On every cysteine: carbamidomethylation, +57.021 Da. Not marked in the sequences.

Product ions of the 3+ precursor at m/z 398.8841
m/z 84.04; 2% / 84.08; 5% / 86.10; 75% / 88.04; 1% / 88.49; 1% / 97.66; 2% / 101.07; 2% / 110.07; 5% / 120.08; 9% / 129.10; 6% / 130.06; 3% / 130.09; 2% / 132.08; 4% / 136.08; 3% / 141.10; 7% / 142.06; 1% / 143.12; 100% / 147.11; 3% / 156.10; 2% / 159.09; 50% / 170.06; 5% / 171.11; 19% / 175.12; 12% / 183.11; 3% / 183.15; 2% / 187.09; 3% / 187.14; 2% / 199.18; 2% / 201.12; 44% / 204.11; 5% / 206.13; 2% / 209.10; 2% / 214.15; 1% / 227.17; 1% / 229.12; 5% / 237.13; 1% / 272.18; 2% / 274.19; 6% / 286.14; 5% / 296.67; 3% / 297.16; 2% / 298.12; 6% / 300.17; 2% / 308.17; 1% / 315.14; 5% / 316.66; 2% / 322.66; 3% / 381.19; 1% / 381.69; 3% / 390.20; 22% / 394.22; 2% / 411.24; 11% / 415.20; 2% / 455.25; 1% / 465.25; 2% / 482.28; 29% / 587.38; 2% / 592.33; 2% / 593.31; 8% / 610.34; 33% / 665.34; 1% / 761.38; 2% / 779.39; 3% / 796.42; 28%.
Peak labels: {"y1 +R": 175.12, "y2 +V": 274.19, "y3 +H": 411.24, "y3²⁺": 206.13, "y4 +A": 482.28, "y5 +Q": 610.34, "y6 +W": 796.42, "y7²⁺ +I": 455.25, "b2 +GL": 171.11, "b3 +D": 286.14, "y3-NH3": 394.22, "y4-NH3": 465.25, "y5-NH3": 593.31, "y5-NH3²⁺": 297.16, "y6-NH3": 779.39, "y6-NH3²⁺": 390.20, "a2": 143.12, "internal-LD-CO": 201.12, "internal-AH": 209.10, "internal-LD": 229.12, "internal-HV": 237.13, "internal-AHV": 308.17, "internal-WQ": 315.14, "internal-DIW": 415.20, "immonium Q-NH3": 84.04, "immonium L/I": 86.10, "immonium D": 88.04, "immonium Q": 101.07, "immonium H": 110.07, "immonium W": 159.09}
Suggested sequence: GLDIWQAHVR
Confidence: 99%
Calculated mass: 1193.6305 Da
Matched intensity: 83%
Neutral mass: 1193.630 Da

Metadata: Recorded for this sample: organism: Homo sapiens; material: dental calculus (archaeological). Proteolysis was carried out with trypsin. Instrument and fragmentation method: Q Exactive Plus, HCD.